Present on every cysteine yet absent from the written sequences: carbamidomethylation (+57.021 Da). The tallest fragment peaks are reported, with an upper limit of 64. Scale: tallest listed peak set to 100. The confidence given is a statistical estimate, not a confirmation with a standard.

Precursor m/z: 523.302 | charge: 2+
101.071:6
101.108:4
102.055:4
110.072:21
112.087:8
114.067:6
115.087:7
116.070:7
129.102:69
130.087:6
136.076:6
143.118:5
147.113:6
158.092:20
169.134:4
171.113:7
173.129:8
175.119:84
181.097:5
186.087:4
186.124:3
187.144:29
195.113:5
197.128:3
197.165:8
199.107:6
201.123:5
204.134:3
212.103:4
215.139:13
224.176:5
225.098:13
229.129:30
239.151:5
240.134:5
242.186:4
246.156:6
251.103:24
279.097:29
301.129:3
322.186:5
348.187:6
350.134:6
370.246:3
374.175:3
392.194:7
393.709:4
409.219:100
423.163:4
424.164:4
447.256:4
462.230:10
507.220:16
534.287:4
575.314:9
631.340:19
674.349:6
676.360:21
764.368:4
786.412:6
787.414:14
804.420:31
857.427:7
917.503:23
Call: KLQTLATDR (very strong, 99%)
Intensity explained: 30% | Backbone bonds with an ion: 6 of 8 | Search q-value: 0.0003 | Protein: Vesicle transport V-SNARE protein VTI1 (NCU05959, Q7S1W2) | Protein's organism: Neurospora crassa
Ion assignments: imm Q 101.07, a1 101.11, imm R-NH3 112.09, y1-NH3 158.09, y1 175.12, b2-H2O 224.18, b2 242.19, b3 370.25, y7-H2O 2+ 393.71, y4 462.23, y5 575.31, y6 676.36, y7-H2O 786.41, y7 804.42, y8 917.50

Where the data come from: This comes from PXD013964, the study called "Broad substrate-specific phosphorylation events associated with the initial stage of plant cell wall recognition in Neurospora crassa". The sample is from Neurospora crassa. Recorded for this sample: strain: FGSC 2489; genotype: wild type; medium: Vogel's salts, pre-grown on 2% sucrose; treatment: glucomannodextrins; dose: 2 mM; time: 2 minute. For digestion, trypsin was used. Instrument used: Q Exactive.